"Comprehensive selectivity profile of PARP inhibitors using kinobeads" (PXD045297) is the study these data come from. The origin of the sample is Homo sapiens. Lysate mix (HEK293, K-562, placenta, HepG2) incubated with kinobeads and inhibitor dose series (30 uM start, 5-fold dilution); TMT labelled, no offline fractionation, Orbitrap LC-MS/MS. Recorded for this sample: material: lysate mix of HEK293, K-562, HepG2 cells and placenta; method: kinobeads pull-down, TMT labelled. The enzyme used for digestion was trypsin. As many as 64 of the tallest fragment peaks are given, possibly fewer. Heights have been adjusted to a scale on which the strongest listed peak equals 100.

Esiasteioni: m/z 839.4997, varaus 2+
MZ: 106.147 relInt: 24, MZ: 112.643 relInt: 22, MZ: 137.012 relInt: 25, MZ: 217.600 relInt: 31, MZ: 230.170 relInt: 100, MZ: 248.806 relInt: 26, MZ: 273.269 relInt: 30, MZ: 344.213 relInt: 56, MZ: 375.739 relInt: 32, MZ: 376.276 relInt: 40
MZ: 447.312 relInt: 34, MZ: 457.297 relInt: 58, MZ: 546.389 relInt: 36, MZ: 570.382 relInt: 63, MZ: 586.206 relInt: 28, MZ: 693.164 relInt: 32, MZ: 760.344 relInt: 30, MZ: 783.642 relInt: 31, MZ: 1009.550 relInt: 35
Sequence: (+229.16)-NILVGENYVAK(+229.16)
Assignment confidence: 99%
Modifications: a TMT 6/10/11-plex tag on the N-terminus and a TMT 6/10/11-plex tag on K11
Elemental formula: C71[13C]8H130N16[15N]2O21
Monoisotopic mass: 1676.9867 Da
Backbone bonds with an ion: 6 of 10
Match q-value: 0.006
Protein's organism: Homo sapiens
Measured neutral mass: 1676.985 Da
Fragment annotation:
* 376.276 = y1
* 447.312 = y2
* 1009.550 = y7
* 344.213 = b1
* 457.297 = b2
* 570.382 = b3
* 230.170 = tag ion